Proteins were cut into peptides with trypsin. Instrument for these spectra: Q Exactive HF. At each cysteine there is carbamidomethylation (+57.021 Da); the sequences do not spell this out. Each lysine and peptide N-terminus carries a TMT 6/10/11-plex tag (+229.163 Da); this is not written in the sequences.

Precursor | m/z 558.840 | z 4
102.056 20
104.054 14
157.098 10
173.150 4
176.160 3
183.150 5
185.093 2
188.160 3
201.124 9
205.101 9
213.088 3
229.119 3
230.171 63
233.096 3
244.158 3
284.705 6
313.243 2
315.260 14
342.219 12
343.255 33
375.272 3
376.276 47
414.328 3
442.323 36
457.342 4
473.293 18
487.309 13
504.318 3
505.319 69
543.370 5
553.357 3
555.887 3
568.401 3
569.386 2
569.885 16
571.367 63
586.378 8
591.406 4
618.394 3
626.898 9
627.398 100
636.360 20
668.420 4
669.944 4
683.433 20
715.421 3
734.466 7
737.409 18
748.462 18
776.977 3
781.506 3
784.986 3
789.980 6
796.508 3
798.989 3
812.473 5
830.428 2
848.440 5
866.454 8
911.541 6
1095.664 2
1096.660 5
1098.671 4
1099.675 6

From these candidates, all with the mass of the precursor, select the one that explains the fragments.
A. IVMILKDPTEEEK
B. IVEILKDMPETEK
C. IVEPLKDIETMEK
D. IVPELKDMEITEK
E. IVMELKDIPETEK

Answer: C
Count the b and y ions that match: 4 for A, 5 for B, 14 for C, 8 for D and 4 for E.

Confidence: fairly high
Ion assignments:
102.056 imm E
104.054 imm M
201.124 internal VE-CO
205.101 internal TM-CO
229.119 internal VE
230.171 cleaved tag
233.096 internal TM
244.158 y2-H2O++
315.260 a1+
343.255 b1+
376.276 y1+
414.328 a2+
442.323 b2+
473.293 internal KD
487.309 y2-H2O+
505.319 y2+
543.370 a3+
553.357 b3-H2O+
568.401 internal PLK
569.885 b6++
571.367 b3+
586.378 internal LKD
618.394 b7-H2O++
627.398 b7++
636.360 y3+
668.420 b4+
683.433 internal PLKD
715.421 internal KDIE
737.409 y4+
748.462 b9++
781.506 b5+
789.980 b10-H2O++
798.989 b10++
848.440 y5-H2O+
866.454 y5+